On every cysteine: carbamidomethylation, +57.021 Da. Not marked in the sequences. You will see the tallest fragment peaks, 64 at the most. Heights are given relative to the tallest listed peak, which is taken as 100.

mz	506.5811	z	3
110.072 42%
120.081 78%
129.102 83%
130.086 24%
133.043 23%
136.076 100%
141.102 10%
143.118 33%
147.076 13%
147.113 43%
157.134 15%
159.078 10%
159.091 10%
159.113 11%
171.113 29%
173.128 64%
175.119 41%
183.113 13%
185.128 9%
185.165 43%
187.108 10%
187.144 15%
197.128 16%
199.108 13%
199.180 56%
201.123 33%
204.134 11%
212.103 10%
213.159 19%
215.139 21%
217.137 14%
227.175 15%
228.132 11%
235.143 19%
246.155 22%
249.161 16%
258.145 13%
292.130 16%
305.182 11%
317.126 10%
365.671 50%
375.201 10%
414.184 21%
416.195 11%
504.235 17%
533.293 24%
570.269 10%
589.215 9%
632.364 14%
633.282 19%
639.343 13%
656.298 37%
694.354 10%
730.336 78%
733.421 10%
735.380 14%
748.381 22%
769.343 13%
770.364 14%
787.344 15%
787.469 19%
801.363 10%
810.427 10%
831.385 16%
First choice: VASLCGVTPEEEAR
ID confidence: firm
Modified residues: only the fixed ones
Chemical formula: C62H104N18O24S
Calculated mass: 1516.7192 Da
Precursor error: +1.5 ppm
Intensity explained: 24%
Residues the ladder does not order: V1-A2, L4-V7
Explained peaks: 730.336 y6; 365.671 y6++; 175.119 y1; 143.118 a2; 171.113 b2; 133.043 Imm-C(cam); 246.155 y2; 633.282 y5; 831.385 y7; 258.145 b3; 416.195 y7++; 570.269 b6-H2O; 375.201 y3; 317.126 int. CGV

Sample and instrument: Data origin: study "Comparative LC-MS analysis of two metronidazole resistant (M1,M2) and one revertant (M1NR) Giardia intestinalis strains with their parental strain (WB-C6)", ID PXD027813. Organism of origin: Giardia lamblia ATCC 50803. For digestion, trypsin was used. Data were collected with HCD fragmentation on Q Exactive Plus.